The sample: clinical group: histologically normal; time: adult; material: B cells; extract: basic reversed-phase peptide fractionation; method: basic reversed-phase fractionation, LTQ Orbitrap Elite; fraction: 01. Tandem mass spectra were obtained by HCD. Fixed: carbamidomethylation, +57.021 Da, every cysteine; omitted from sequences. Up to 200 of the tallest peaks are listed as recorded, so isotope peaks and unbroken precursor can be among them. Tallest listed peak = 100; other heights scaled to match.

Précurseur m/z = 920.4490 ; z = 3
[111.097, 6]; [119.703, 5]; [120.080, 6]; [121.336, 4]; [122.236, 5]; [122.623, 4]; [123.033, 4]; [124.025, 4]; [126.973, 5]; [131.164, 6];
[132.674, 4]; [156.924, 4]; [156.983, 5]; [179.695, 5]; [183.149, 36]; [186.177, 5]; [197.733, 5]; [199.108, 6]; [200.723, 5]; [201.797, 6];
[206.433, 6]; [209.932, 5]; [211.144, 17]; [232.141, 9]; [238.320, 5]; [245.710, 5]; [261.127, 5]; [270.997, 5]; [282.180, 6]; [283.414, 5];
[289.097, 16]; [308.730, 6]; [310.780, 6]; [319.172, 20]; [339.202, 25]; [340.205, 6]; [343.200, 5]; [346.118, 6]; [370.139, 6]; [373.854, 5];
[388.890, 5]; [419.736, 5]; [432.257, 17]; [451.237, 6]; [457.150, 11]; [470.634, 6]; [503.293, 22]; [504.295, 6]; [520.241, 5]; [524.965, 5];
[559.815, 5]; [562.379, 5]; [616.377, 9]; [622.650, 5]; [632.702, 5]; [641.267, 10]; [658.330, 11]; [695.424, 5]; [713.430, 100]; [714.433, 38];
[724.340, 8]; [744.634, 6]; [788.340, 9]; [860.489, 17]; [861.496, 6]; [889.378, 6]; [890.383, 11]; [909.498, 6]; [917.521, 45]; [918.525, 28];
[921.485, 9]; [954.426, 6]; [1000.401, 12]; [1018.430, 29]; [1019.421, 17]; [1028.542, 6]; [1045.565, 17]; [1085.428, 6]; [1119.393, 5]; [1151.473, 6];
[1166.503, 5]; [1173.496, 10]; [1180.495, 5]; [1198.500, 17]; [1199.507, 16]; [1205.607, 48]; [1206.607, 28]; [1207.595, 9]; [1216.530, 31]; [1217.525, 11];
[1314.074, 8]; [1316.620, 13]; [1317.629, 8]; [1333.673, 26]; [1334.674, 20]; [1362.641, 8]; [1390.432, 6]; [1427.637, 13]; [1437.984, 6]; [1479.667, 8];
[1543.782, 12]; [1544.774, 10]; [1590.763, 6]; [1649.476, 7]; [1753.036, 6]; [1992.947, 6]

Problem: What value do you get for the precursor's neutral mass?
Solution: First m/z − 1.00728, then × 3: 2758.325 Da.

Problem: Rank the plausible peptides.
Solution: LM[+15.9949]DQHFTEPTPIQCQGFPLALSGR 0.99

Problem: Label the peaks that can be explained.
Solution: 120.08 F immonium, 183.15 int. PI-CO, 199.11 int. PT, 211.14 int. PI, 232.14 y2+, 261.13 b2+, 282.18 int. PLA, 289.10 int. QC, 319.17 y3+, 339.20 int. PIQ, 340.21 int. PIQ 13C, 346.12 int. CQG, 432.26 y4+, 503.29 y5+, 504.30 y5+ 13C, 616.38 y6+, 641.27 b5+, 658.33 y12-H2O++, 695.42 y7-H2O+, 713.43 y7+, 714.43 y7+ 13C, 724.34 b6-CH4SO+, 788.34 b6+, 860.49 y8+, 861.50 y8+ 13C, 889.38 b7+, 917.52 y9+, 918.53 y9+ 13C, 954.43 b8-CH4SO+, 1018.43 b8+, 1028.54 y10-NH3+, 1045.57 y10+, 1205.61 y11+, 1206.61 y11+ 13C, 1216.53 b10+, 1217.53 b10+ 13C, 1333.67 y12+, 1334.67 y12+ 13C, 1543.78 y14+, 1544.77 y14+ 13C

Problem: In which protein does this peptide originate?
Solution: Probable ATP-dependent RNA helicase DDX17 (DDX17, Q92841), residues 186 to 209.

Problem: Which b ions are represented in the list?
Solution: b2, b5, b6, b7, b8 and b10.

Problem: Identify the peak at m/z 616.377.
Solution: The identity of the m/z 616.377 peak is y6+: the last 6 residues (LALSGR), charge 1+.